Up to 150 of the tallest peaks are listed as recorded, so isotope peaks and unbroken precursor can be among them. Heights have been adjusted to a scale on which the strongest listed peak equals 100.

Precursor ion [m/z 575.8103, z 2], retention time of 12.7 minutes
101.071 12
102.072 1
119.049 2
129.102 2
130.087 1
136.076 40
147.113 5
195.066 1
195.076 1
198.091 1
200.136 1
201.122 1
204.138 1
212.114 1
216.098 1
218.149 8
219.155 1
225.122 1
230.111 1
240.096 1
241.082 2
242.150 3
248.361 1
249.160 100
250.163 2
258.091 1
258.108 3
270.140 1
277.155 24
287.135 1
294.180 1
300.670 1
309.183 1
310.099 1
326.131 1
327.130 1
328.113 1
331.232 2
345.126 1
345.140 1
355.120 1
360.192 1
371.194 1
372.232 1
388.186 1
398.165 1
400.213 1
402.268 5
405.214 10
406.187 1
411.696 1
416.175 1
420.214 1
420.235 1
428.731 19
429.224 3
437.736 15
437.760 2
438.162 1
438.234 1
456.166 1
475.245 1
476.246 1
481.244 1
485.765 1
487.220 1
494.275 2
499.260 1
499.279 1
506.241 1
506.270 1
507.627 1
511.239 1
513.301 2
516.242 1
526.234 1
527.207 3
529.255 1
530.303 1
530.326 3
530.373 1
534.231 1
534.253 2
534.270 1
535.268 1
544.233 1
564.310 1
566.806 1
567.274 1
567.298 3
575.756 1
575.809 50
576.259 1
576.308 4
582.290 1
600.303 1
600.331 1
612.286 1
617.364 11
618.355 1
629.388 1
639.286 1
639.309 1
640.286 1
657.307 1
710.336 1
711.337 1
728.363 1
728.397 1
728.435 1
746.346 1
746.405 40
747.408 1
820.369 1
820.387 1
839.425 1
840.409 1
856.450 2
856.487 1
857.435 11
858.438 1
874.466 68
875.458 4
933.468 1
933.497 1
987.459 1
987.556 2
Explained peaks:
m/z 147.11: y1
m/z 218.15: y2
m/z 331.23: y3
m/z 402.27: y4
m/z 530.33: y5
m/z 617.36: y6
m/z 309.18: y6^2
m/z 746.41: y7
m/z 874.47: y8
m/z 437.74: y8^2
m/z 987.56: y9
m/z 494.28: y9^2
m/z 277.16: b2
m/z 405.21: b3
m/z 534.25: b4
m/z 820.39: b7
m/z 933.47: b8
m/z 129.10: y1-18
m/z 130.09: y1-17
m/z 201.12: y2-17
m/z 513.30: y5-17
m/z 600.33: y6-17
m/z 300.67: y6-17^2
m/z 728.40: y7-18
m/z 856.45: y8-18
m/z 857.44: y8-17
m/z 428.73: y8-18^2
m/z 429.22: y8-17^2
m/z 485.77: y9-17^2
m/z 388.19: b3-17
m/z 516.24: b4-18
m/z 987.46: b9-17
m/z 249.16: a2
m/z 566.81: p-18^2
m/z 567.30: p-17^2
m/z 575.81: p^2
m/z 216.10: internal SQ
m/z 230.11: internal QE-28
m/z 240.10: internal QE-18
m/z 242.15: internal IQ
m/z 258.11: internal QE
m/z 287.14: internal SQA
m/z 327.13: internal QES-18
m/z 345.14: internal QES
m/z 371.19: internal IQE
m/z 416.18: internal ESQA
m/z 101.07: imm(Q)
m/z 136.08: imm(Y)
m/z 219.16: y2 13C
m/z 250.16: a2 13C
m/z 438.23: y8^2 13C
m/z 576.31: p^2 13C
m/z 747.41: y7 13C
m/z 858.44: y8-17 13C
Best match: YIQESQALAK (firm, 99%)
Modifications: none
Chemical formula: C51H83N13O17
Error: +2.7 ppm
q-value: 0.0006
Measured neutral mass: 1149.606 Da
Stretches of unproven order: none

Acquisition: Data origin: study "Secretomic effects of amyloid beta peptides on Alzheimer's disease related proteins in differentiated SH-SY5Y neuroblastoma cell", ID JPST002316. The sample was prepared from Homo sapiens. Digested with trypsin.